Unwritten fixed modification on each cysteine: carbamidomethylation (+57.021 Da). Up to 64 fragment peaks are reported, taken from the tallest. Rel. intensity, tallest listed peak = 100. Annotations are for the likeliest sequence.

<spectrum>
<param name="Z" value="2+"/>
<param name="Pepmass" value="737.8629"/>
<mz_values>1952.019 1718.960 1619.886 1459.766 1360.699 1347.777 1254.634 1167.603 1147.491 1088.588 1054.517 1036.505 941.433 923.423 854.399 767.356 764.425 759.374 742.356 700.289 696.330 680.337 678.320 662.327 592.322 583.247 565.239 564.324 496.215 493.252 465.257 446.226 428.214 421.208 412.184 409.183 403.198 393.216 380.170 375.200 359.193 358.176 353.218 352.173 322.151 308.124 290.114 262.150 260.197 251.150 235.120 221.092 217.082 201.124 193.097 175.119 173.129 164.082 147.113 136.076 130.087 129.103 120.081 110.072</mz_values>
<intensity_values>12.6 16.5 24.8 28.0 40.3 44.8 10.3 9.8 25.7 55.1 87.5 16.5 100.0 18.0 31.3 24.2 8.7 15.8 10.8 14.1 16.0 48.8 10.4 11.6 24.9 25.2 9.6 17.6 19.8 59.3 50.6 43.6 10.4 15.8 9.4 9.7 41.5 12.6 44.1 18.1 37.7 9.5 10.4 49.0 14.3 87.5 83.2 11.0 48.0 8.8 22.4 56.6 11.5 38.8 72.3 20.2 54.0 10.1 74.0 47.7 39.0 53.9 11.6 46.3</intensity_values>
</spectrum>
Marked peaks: 147.113: y(1) +K, 359.193: y(3) +PD, 446.226: y(4) +S, 680.337: y(6) +PH, 854.399: y(8) +SS, 941.433: y(9) +S, 1054.517: y(10) +L, 1167.603: y(11) +I, 1254.634: y(12) +S, 221.092: b(2) +GY, 308.124: b(3) +S, 421.208: b(4) +I, 129.103: y(1)-H2O, 130.087: y(1)-NH3, 428.214: y(4)-H2O, 662.327: y(6)-H2O, 923.423: y(9)-H2O, 1036.505: y(10)-H2O, 290.114: b(3)-H2O, 403.198: b(4)-H2O, 193.097: a(2), 393.216: a(4), 173.129: int(SI-CO), 201.124: int(SI), 235.120: int(PH), 322.151: int(SPH), 409.183: int(SSPH), 110.072: H immonium, 136.076: Y immonium
Best hit: GYSILSSSPHSPDK, probability 99%
Chemical formula: C64H99N17O23; Calculated monoisotopic mass: 1473.7100 Da; Mass error: +0.9 ppm; Intensity explained: 59%; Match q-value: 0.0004; Source protein: Uncharacterized protein LOC118274605 (LOC118274605, A0A9R0EP52); Residues: 839-852; Species: Spodoptera frugiperda; Measured neutral mass: 1473.711 Da; Residues the ladder does not order: G1-Y2, P9-H10, P12-D13

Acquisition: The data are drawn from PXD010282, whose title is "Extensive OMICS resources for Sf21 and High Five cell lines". The study covers Spodoptera frugiperda and Trichoplusia ni. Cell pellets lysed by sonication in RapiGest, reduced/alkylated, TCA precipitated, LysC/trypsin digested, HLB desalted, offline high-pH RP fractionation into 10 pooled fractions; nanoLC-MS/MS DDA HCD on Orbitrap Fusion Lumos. The proteins underwent trypsin digestion. Fragments with a clear isotope pattern were recalculated as singly charged ions.